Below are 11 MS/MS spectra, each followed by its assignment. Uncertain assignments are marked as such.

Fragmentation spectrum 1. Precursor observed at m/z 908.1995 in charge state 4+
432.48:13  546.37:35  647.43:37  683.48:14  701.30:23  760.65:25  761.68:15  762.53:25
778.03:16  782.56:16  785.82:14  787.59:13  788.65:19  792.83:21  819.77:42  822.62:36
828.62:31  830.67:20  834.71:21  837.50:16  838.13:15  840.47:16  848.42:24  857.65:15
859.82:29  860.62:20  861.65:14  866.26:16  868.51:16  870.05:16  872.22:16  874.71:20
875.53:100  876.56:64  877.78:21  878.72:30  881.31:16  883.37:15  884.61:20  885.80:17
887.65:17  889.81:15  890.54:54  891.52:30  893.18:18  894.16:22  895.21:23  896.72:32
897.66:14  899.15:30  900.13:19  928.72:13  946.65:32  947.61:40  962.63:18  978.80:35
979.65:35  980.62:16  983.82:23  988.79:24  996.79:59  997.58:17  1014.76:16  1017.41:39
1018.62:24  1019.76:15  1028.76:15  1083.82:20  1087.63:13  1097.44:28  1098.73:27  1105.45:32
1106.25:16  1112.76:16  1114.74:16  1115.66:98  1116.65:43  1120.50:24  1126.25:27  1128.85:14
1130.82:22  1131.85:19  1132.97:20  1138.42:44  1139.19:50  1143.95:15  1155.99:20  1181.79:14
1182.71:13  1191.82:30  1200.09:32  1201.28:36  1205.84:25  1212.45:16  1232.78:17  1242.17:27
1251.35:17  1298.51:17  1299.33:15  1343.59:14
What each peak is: 546.37 y5 | 647.43 y6 | 760.65 y7 | 946.65 y9 | 1130.82 y11 | 996.79 y19²⁺ | 1120.50 b11 | 848.42 b17²⁺ | 978.80 b19²⁺ | 1200.09 b23²⁺ | 875.53 y8 or b8 | 761.68 y7 isotope | 1131.85 y11 isotope
Top candidate: LFN(deam)GDTLLGSTTTDNSGNFSQNITLAADLTNITAK, more likely than not, 70%; alternatively LFNGDTLLGSTTTDN(deam)SGNFSQNITLAADLTNITAK, less likely, 15%; alternatively LFNGDTLLGSTTTDNSGN(deam)FSQNITLAADLTNITAK, less likely, 5%; alternatively anything else, less likely, 10%

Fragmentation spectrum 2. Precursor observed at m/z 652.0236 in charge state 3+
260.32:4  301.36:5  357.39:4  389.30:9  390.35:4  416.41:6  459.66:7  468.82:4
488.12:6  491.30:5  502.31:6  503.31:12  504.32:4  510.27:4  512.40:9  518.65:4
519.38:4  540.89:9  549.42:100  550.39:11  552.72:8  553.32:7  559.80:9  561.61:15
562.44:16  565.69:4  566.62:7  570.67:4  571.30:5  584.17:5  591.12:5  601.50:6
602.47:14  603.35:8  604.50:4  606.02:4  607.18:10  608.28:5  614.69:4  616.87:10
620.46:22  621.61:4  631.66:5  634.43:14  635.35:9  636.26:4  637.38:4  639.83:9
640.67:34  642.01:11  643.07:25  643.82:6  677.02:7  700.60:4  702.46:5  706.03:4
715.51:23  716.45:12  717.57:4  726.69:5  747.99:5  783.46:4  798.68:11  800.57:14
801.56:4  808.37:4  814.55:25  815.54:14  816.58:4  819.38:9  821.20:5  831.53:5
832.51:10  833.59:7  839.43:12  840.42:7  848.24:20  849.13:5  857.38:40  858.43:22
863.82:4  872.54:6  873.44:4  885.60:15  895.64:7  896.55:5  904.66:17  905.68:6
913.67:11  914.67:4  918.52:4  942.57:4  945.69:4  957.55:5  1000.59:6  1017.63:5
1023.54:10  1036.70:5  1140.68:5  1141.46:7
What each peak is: 260.32 y2 | 602.47 y5 | 715.51 y6 | 814.55 y7 | 913.67 y8 | 1000.59 y9 | 549.42 y10²⁺ | 800.57 y16²⁺ | 1140.68 b12 | 620.46 b13²⁺ | 798.68 b16²⁺ | 1023.54 b11-H2O | 512.40 b11-H2O²⁺ | 848.24 b17²⁺ or y17-H2O²⁺ | 857.38 b9 or y17²⁺ | 904.66 b18²⁺ or y18-H2O²⁺ | 716.45 y6 isotope | 815.54 y7 isotope | 914.67 y8 isotope
Top candidate: QIISN(deam)GGGEPSVVLNEVIK, highly likely, 85%; alternatively anything else, less likely, 15%
Precursor mass error: +3.6 ppm; Backbone bonds with an ion: 9 of 18

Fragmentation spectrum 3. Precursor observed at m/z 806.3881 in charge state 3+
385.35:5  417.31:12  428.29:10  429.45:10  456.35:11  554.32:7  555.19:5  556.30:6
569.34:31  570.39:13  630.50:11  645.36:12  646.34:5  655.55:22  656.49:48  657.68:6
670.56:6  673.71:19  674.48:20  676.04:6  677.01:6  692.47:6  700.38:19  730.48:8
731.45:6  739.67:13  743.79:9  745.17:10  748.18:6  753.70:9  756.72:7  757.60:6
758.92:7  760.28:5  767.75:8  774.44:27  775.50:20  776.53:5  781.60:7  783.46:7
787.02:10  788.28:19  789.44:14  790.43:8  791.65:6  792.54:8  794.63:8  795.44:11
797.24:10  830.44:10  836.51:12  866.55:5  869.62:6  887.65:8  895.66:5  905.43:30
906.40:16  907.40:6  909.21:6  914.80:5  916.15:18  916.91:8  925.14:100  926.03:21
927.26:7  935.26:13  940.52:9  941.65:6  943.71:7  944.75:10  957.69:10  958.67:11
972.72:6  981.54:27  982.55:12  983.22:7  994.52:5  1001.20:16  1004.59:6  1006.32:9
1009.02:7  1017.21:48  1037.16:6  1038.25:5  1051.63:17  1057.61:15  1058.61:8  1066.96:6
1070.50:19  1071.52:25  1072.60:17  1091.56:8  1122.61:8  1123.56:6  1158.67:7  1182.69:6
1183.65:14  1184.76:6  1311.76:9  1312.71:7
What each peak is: 417.31 y3 | 645.36 y5 | 774.44 y6 | 905.43 y7 | 1004.59 y8 | 1091.56 y9 | 630.50 y11²⁺ | 673.71 y12²⁺ | 739.67 y13²⁺ | 925.14 y17²⁺ | 981.54 y18²⁺ | 1017.21 y19²⁺ | 385.35 b4 | 456.35 b5 | 569.34 b6 | 869.62 b9 | 940.52 b10 | 1071.52 b11 | 1158.67 b12 | 944.75 b19²⁺ | 1001.20 b20²⁺ | 428.29 a5 | 570.39 b6 isotope | 646.34 y5 isotope | 906.40 y7 isotope | 941.65 b10 isotope | 1072.60 b11 isotope
Top candidate: GDIVAIN(deam)GQAMSPASVMEDLNQR, more likely than not, 80%; alternatively GDIVAINGQ(deam)AMSPASVMEDLNQR, less likely, 10%
Localization is not certain.

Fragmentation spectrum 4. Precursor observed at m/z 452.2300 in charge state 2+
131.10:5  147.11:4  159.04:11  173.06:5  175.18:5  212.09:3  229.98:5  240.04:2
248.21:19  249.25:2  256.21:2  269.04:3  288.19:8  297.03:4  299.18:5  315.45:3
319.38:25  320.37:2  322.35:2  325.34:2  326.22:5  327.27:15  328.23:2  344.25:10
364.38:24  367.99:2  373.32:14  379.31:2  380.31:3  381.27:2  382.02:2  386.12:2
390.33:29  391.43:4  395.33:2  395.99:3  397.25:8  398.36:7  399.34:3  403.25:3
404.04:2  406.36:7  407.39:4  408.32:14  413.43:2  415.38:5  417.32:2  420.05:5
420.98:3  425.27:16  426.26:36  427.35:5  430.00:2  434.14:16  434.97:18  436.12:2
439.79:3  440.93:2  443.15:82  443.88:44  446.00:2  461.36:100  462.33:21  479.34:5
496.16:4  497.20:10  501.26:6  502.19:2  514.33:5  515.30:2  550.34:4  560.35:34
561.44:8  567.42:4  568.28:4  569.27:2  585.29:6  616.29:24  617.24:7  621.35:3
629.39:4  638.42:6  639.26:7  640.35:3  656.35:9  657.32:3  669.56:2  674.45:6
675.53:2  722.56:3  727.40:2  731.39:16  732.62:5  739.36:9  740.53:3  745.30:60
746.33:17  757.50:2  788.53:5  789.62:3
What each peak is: 147.11 y1 | 248.21 y2 | 319.38 y3 | 390.33 y4 | 461.36 y5 | 560.35 y6 | 674.45 y7 | 731.39 y8 | 788.53 y9 | 173.06 b2 | 344.25 b4 | 514.33 b6 | 585.29 b7 | 656.35 b8 | 757.50 b9 | 373.32 y4-NH3 | 212.09 b3-H2O | 326.22 b4-H2O | 327.27 b4-NH3 | 425.27 b5-H2O | 426.26 b5-NH3 | 497.20 b6-NH3 | 568.28 b7-NH3 | 638.42 b8-H2O | 739.36 b9-H2O | 391.43 y4 isotope | 427.35 b5-NH3 isotope | 462.33 y5 isotope | 515.30 b6 isotope | 561.44 y6 isotope | 675.53 y7 isotope | 740.53 b9-H2O isotope | 789.62 y9 isotope
Top candidate: N(deam)GGNVAAATK, highly likely, 90%
Precursor mass error: -0.3 ppm; Backbone bonds with an ion: 9 of 9

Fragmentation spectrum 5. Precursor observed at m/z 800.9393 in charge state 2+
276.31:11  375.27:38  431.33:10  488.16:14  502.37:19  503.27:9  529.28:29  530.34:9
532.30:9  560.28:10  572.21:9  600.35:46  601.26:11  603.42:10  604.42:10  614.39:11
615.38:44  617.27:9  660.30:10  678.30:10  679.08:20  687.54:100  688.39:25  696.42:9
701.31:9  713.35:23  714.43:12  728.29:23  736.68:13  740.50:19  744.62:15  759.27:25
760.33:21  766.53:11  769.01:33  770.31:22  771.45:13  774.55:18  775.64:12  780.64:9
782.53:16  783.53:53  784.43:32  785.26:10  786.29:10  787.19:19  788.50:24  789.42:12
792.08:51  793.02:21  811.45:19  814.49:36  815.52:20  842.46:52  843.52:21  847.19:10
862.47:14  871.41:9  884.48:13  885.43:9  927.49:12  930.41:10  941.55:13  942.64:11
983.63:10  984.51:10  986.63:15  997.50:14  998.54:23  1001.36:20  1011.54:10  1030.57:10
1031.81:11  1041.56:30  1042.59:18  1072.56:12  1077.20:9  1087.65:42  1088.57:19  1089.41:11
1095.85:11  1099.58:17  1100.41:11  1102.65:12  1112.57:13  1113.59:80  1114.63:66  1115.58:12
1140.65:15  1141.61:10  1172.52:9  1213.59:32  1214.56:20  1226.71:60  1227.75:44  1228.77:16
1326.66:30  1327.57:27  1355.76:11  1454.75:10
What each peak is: 431.33 y4 | 502.37 y5 | 615.38 y6 | 728.29 y7 | 842.46 y8 | 941.55 y9 | 998.54 y10 | 1113.59 y11 | 1226.71 y12 | 687.54 y13²⁺ | 375.27 b3 | 488.16 b4 | 660.30 b6 | 759.27 b7 | 1099.58 b10 | 1355.76 b13 | 1454.75 b14 | 792.08 p-H2O²⁺ | 843.52 y8 isotope | 1100.41 b10 isotope | 1114.63 y11 isotope | 1227.75 y12 isotope
Top candidate: NLM(ox)LN(deam)GVNILANAVK, almost certain, 99%
Precursor mass error: -0.9 ppm; Backbone bonds with an ion: 12 of 14

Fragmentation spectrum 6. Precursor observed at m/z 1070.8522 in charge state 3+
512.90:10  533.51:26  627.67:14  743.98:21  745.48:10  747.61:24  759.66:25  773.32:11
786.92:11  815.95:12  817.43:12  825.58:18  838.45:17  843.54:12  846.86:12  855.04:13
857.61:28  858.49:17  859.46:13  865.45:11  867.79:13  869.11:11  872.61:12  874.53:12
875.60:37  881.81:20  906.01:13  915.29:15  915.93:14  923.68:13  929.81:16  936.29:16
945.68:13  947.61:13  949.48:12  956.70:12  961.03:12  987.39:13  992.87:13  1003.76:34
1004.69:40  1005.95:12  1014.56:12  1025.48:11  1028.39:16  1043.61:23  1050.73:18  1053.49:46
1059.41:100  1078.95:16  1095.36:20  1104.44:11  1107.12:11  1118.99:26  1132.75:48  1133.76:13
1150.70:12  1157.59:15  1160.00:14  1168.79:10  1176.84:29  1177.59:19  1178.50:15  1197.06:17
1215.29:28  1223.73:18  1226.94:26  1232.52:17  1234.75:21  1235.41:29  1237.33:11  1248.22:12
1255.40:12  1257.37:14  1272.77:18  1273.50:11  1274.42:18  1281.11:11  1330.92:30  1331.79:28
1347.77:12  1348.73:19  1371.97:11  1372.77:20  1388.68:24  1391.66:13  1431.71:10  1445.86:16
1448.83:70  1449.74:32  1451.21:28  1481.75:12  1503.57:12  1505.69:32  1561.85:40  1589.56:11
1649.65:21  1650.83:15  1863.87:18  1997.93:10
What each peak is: 533.51 y5 | 747.61 y7 | 875.60 y8 | 1003.76 y9 | 1132.75 y10 | 1347.77 y12 | 1448.83 y13 | 1561.85 y14 | 855.04 y15²⁺ | 1177.59 y21²⁺ | 1391.66 y25²⁺ | 1505.69 y27²⁺ | 1043.61 b10 | 1157.59 b11 | 1272.77 b12 | 1649.65 b15 | 825.58 b15²⁺ | 1863.87 b17 | 1232.52 b22²⁺ | 923.68 b17-H2O²⁺ | 857.61 b8 or y8-H2O | 1168.79 b21²⁺ or y21-H2O²⁺ | 1133.76 y10 isotope | 1449.74 y13 isotope | 1650.83 b15 isotope
Top candidate: ISNDKDALGENDN(deam)DFLTNTEQQTITATLK, about even, 50%; alternatively ISNDKDALGEN(deam)DNDFLTNTEQQTITATLK, less likely, 30%; alternatively ISN(deam)DKDALGENDNDFLTNTEQQTITATLK, less likely, 10%
Localization is not certain.

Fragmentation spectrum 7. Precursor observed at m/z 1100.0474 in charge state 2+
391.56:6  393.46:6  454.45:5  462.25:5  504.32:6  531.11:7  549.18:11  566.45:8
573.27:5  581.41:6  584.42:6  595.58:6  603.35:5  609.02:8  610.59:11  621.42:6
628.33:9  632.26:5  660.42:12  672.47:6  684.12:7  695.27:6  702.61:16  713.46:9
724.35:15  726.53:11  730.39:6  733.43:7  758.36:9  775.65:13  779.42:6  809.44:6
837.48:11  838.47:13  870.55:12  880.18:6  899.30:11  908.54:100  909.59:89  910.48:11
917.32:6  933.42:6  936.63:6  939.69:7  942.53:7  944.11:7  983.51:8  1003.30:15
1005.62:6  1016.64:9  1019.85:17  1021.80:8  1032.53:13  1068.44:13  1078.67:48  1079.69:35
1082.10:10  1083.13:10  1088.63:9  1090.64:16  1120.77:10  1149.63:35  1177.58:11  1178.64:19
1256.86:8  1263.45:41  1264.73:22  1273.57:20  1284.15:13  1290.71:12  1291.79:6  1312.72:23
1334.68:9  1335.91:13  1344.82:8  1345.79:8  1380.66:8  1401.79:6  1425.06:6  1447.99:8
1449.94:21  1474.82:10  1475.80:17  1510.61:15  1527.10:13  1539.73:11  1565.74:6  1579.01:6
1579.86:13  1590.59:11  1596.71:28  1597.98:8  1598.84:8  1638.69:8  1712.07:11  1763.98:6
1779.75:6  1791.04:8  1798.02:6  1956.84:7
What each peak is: 393.46 y3 | 724.35 y6 | 837.48 y7 | 908.54 y8 | 1078.67 y10 | 1149.63 y11 | 1263.45 y12 | 632.26 y12²⁺ | 1334.68 y13 | 1449.94 y14 | 1596.71 y15 | 899.30 y17²⁺ | 942.53 y18²⁺ | 1120.77 b12 | 1177.58 b13 | 1290.71 b14 | 1474.82 b16 | 566.45 y11-H2O²⁺ | 1579.86 y15-NH3 | 1779.75 y17-NH3 | 584.42 b7-H2O | 917.32 b10-H2O | 1032.53 b11-NH3 | 1273.57 b14-NH3 | 1090.64 p-H2O²⁺ | 1079.69 y10 isotope | 1291.79 b14 isotope
Top candidate: GVSASSIFDANAGIALDDTFVK as its M+1 isotope, less likely, 30%; alternatively anything else, more likely than not, 70%

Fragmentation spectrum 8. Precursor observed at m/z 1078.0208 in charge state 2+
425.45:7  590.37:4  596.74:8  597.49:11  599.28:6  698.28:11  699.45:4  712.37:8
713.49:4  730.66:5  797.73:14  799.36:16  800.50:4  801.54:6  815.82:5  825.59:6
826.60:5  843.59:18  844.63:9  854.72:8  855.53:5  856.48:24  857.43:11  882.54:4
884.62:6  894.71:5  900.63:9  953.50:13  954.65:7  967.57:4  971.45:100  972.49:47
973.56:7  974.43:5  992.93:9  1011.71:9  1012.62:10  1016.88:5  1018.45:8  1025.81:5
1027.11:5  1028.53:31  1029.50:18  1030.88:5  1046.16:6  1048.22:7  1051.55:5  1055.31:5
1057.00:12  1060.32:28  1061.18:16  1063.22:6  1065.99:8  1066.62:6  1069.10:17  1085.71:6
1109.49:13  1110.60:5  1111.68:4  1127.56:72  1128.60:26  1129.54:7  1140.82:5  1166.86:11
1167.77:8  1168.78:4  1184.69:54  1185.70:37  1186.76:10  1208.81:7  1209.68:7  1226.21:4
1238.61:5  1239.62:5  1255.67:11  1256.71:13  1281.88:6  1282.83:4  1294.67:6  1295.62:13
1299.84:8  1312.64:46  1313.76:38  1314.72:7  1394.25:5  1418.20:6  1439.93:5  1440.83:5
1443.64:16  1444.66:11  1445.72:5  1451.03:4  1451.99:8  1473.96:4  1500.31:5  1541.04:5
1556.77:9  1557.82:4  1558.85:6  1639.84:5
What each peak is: 597.49 y5 | 698.28 y6 | 799.36 y7 | 856.48 y8 | 971.45 y9 | 1127.56 y11 | 1255.67 y12 | 1312.64 y13 | 1443.64 y14 | 1556.77 y15 | 992.93 y19²⁺ | 900.63 b9 | 1028.53 b10 | 1085.71 b11 | 1184.69 b12 | 1299.84 b13 | 1558.85 b16 | 953.50 y9-H2O | 1109.49 y11-H2O | 1238.61 y12-NH3 | 1294.67 y13-H2O | 1295.62 y13-NH3 | 825.59 b8-H2O | 882.54 b9-H2O | 1440.83 b15-NH3 | 843.59 b8 or y16²⁺ | 1069.10 p-H2O²⁺ | 699.45 y6 isotope | 800.50 y7 isotope | 857.43 y8 isotope | 954.65 y9-H2O isotope | 972.49 y9 isotope | 1029.50 b10 isotope | 1128.60 y11 isotope | 1185.70 b12 isotope | 1313.76 y13 isotope | 1444.66 y14 isotope | 1557.82 y15 isotope
Top candidate: GLVVTELMGQGVN(deam)GTTGDYSR, almost certain, 99%
Precursor mass error: +0.3 ppm; Backbone bonds with an ion: 12 of 20

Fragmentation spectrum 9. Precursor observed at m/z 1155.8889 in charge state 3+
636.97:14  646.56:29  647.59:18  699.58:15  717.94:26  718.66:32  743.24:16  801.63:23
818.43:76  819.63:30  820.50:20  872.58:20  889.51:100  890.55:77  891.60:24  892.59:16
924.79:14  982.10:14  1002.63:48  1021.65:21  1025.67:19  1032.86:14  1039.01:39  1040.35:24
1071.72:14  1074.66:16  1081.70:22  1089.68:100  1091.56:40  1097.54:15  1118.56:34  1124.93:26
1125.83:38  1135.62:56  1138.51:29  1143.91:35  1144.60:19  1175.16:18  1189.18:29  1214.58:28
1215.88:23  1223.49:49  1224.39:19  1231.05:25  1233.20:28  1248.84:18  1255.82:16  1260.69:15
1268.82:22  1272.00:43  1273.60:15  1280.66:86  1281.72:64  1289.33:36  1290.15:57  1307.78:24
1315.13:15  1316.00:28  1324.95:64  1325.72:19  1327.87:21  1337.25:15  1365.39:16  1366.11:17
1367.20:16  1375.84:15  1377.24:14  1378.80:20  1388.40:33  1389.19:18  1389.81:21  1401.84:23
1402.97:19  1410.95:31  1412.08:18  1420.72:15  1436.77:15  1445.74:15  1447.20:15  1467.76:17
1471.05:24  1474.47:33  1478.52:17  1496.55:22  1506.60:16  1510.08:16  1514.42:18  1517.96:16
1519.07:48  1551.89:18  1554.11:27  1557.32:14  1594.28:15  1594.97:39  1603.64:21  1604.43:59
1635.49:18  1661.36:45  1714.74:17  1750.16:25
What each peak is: 646.56 y6 | 818.43 y8 | 889.51 y9 | 1002.63 y10 | 1089.68 y11 | 1223.49 y24²⁺ | 1280.66 y25²⁺ | 1388.40 y28²⁺ | 1445.74 y29²⁺ | 1118.56 y33³⁺ | 1021.65 b10 | 924.79 b18²⁺ | 982.10 b19²⁺ | 1189.18 b23²⁺ | 1289.33 b25²⁺ | 1324.95 b26²⁺ | 1410.95 b28²⁺ | 1467.76 b29²⁺ | 1554.11 b31²⁺ | 1603.64 y32²⁺ or b32²⁺ | 819.63 y8 isotope
Top candidate: IFSEVDGASN(deam)GQGELKDVDDVEASLATANTAVNK, about even, 50%; alternatively anything else, about even, 50%

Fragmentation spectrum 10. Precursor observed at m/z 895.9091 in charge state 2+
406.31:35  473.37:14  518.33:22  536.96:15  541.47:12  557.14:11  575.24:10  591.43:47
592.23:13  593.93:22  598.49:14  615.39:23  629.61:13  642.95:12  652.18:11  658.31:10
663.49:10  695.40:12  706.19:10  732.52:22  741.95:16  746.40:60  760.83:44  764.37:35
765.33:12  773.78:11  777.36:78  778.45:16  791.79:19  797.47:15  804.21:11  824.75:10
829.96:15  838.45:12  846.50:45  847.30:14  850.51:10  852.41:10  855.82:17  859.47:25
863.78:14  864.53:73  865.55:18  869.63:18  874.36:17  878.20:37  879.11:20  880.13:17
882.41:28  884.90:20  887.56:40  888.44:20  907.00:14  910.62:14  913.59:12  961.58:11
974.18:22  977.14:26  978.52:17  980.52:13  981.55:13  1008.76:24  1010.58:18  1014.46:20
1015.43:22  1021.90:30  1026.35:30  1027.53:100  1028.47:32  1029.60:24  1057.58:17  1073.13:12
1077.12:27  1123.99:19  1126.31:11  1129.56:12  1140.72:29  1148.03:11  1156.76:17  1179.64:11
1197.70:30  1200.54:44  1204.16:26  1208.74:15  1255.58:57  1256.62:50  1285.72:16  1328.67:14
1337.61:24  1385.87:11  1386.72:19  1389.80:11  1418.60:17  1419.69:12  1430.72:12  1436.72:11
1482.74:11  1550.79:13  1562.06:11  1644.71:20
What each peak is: 406.31 y4 | 591.43 y6 | 777.36 y8 | 864.53 y9 | 1027.53 y10 | 1140.72 y11 | 1255.58 y12 | 1418.60 y13 | 760.83 y14²⁺ | 838.45 y16²⁺ | 764.37 b7 | 1014.46 b9 | 1129.56 b10 | 1200.54 b11 | 1644.71 b16 | 518.33 b5-H2O | 746.40 b7-H2O | 592.23 y6 isotope | 765.33 b7 isotope | 778.45 y8 isotope | 865.55 y9 isotope | 1028.47 y10 isotope | 1256.62 y12 isotope | 1419.69 y13 isotope
Top candidate: DGVTYDIYSN(deam)ANASTAK, about even, 45%; alternatively DGVTYDIYSNAN(deam)ASTAK, about even, 45%
Localization is not certain.

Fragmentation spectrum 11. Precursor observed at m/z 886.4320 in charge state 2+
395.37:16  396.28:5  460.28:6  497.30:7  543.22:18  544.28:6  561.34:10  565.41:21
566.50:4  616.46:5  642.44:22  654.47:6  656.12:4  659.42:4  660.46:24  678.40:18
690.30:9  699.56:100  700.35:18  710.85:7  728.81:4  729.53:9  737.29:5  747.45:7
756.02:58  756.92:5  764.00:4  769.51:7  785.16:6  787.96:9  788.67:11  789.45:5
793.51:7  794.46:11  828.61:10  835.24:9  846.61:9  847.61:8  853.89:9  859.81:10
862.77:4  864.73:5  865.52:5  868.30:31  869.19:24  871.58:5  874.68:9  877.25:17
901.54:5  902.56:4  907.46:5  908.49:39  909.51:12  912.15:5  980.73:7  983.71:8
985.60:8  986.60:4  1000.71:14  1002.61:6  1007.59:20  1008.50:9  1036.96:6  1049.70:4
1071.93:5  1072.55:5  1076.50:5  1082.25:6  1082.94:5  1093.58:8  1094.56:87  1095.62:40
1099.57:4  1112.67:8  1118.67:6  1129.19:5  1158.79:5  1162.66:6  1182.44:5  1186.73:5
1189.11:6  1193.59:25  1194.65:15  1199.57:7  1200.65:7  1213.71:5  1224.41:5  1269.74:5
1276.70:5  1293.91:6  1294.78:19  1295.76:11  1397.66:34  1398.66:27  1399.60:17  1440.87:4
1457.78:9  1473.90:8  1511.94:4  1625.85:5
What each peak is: 395.37 y3 | 565.41 y5 | 793.51 y7 | 908.49 y8 | 1007.59 y9 | 1193.59 y11 | 1294.78 y12 | 1457.78 y13 | 729.53 y13²⁺ | 1276.70 y12-H2O | 1440.87 y13-NH3 | 756.02 y14-H2O²⁺ | 1625.85 y16-NH3 | 460.28 b5-H2O | 561.34 b6-H2O | 747.45 b8-H2O | 1076.50 b11-H2O | 660.46 y6-H2O or b7-H2O | 678.40 b7 or y6 | 1094.56 y10 or b11 | 396.28 y3 isotope | 566.50 y5 isotope | 909.51 y8 isotope | 1008.50 y9 isotope | 1194.65 y11 isotope | 1295.76 y12 isotope
Top candidate: EGGAYTVSVN(deam)DLGLGYR, about even, 55%; alternatively anything else, about even, 45%

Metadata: The study covers Bathymodiolus thermophilus and Bathymodiolus azoricus. The sample: material: gill tissue. Protease for the digest: trypsin. Fragment masses are of low resolution, good to about 0.5 m/z.